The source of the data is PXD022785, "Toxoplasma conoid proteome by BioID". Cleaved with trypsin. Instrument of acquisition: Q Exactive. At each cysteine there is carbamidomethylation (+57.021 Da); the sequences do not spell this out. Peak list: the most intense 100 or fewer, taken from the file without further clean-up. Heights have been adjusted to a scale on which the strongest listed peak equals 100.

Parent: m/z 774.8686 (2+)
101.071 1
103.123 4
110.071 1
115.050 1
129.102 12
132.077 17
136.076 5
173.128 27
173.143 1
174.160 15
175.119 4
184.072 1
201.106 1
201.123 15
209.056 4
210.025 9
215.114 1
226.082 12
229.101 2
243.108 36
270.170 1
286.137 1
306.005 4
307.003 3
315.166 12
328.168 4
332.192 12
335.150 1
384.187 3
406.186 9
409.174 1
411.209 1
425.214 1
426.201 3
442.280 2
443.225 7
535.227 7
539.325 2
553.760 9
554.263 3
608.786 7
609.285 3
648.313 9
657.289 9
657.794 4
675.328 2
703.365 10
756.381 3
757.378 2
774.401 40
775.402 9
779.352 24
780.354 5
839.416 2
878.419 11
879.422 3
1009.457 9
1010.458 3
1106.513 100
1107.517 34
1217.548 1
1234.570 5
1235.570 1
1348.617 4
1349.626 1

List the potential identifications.
SINQPMVMLEACR, probability 99%

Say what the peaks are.
- 175.12: y1
- 335.15: y2
- 406.19: y3
- 535.23: y4
- 648.31: y5
- 779.35: y6
- 878.42: y7
- 1009.46: y8
- 1106.51: y9
- 553.76: y9^2
- 1234.57: y10
- 1348.62: y11
- 201.12: b2
- 315.17: b3
- 443.23: b4
- 1217.55: y10-NH3
- 608.79: y10-H2O^2
- 425.21: b4-H2O
- 426.20: b4-NH3
- 173.13: a2
- 201.11: int. PM-CO
- 215.11: int. NQ-CO
- 229.10: int. PM
- 243.11: int. NQ
- 328.17: int. PMV
- 101.07: immonium Q
- 554.26: y9^2 iso1
- 609.29: y10-H2O^2 iso1
- 780.35: y6 iso1
- 879.42: y7 iso1
- 1010.46: y8 iso1
- 1107.52: y9 iso1
- 1235.57: y10 iso1
- 1349.63: y11 iso1